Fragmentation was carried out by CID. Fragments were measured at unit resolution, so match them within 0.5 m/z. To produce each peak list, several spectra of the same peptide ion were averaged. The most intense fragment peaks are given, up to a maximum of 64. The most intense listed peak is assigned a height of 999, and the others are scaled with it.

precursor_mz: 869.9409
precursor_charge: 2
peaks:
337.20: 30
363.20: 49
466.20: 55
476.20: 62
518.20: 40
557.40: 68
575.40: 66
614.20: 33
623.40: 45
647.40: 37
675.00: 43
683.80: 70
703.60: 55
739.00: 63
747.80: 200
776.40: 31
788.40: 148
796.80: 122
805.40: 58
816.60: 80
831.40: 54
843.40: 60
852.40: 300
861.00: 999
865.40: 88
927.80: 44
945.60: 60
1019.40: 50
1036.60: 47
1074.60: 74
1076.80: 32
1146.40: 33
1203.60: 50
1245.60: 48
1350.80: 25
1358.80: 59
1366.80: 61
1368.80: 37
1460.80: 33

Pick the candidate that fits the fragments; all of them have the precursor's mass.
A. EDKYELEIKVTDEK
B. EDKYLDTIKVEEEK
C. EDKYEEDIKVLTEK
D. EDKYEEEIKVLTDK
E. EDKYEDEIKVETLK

Answer: D
The matched b and y ions number 8 for A, 7 for B, 9 for C, 15 for D and 8 for E.

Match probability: 0.99
Assignments: y3 363.20 | y4 476.20 | b4-H2O 518.20 | y5-H2O 557.40 | y5 575.40 | b5-H2O 647.40 | y11 2+ 683.80 | y6 703.60 | y12 2+ 747.80 | b6-H2O 776.40 | b13 2+ or y13-H2O 2+ 796.80 | y13 2+ 805.40 | y7 816.60 | p-H2O 2+ 861.00 | y8 945.60 | b8-NH3 1019.40 | b8 1036.60 | y9 1074.60 | y10 1203.60 | b10-H2O 1245.60 | b11-H2O 1358.80 | y11 1366.80 | b12-NH3 1460.80